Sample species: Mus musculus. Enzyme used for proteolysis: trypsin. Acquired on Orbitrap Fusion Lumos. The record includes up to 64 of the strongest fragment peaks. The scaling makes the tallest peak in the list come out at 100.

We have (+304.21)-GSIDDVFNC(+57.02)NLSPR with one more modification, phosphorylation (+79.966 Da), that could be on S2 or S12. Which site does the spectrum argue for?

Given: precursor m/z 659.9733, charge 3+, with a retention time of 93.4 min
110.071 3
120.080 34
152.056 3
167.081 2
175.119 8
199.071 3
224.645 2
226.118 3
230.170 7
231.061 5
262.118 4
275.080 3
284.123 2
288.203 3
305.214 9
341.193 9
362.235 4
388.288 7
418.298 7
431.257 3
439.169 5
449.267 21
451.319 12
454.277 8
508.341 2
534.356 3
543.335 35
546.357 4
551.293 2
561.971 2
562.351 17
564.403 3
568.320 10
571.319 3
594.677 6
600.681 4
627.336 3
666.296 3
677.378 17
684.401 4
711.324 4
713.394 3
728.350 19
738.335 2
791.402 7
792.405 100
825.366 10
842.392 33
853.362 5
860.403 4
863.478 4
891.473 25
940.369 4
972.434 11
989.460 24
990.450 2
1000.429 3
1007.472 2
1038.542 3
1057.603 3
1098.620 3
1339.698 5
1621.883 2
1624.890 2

S12 is the modified position, so the peptide reads (+304.21)-GSIDDVFNC(+57.02)NLS(+79.97)PR. S12 accounts for b2 at 449.267, b5 at 792.405 and b6 at 891.473, which S2 cannot do.

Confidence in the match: 0.99
Assignments:
immonium F 120.080
y1 175.119
internal DD 231.061
internal FN 262.118
internal NC(+57.02) 275.080
intact tag 305.214
y3-H3PO4 341.193
b1 362.235
b2-H2O 431.257
y3 439.169
b2 449.267
y4-H3PO4 454.277
a3 534.356
b3 562.351
y5-H3PO4 568.320
y5 666.296
b4 677.378
y6-H3PO4 728.350
b5 792.405
y7-H3PO4 842.392
a6 863.478
b6 891.473
y7 940.369
y8-H3PO4 989.460
b7 1038.542